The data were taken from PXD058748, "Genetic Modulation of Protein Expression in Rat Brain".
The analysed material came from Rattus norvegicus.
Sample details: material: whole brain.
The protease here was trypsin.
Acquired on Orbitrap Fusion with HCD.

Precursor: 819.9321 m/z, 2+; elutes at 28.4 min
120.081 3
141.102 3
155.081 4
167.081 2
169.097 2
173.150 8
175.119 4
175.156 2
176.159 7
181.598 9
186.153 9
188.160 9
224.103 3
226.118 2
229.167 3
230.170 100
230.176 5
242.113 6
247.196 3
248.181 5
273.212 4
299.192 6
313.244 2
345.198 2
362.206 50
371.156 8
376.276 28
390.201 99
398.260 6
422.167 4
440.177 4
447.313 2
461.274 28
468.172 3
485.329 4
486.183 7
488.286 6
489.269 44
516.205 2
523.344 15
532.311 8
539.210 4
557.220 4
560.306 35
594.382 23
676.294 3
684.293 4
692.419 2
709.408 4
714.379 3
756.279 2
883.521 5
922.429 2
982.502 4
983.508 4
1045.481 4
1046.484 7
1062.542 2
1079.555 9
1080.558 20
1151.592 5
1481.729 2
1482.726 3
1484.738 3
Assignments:
mz,ion
376.276,y1 +K(+229.16)
523.344,y2 +F
594.382,y3 +A
709.408,y4 +D
982.502,y7 +GSE
1079.555,y8 +P
390.201,b1 +(+229.16)-C(+57.02)
489.269,b2 +V
560.306,b3 +A
714.379,b5 +PG
1045.481,b8 +SED
362.206,a1
461.274,a2
532.311,a3
141.102,internal-AP-CO
155.081,internal-PG
169.097,internal-AP
224.103,internal-PGS-H2O
226.118,internal-APG
242.113,internal-PGS
371.156,internal-PGSE
486.183,internal-PGSED
557.220,internal-PGSEDA
120.081,immonium F
230.170,whole tag
983.508,y7+i
Possible identities:
#1 (+229.16)-C(+57.02)VAPGSEDAFK(+229.16)	almost certain
Mods: a TMT 6/10/11-plex tag on the N-terminus, carbamidomethylation on C1 and a TMT 6/10/11-plex tag on K11
Elemental formula: C66[13C]8H117N15[15N]2O22S
Calculated mass: 1637.8489 Da
Precursor mass error: +0.5 ppm
Intensity explained: 74%
Cleavages seen: 9 of 10
Protein: DnaJ homolog subfamily C member 27 (Dnajc27, Q6IML7)
Protein positions: 249-259
Taxon: Rattus norvegicus
Precursor neutral mass: 1637.850 Da
Order not fixed by the main ion series: S6-E7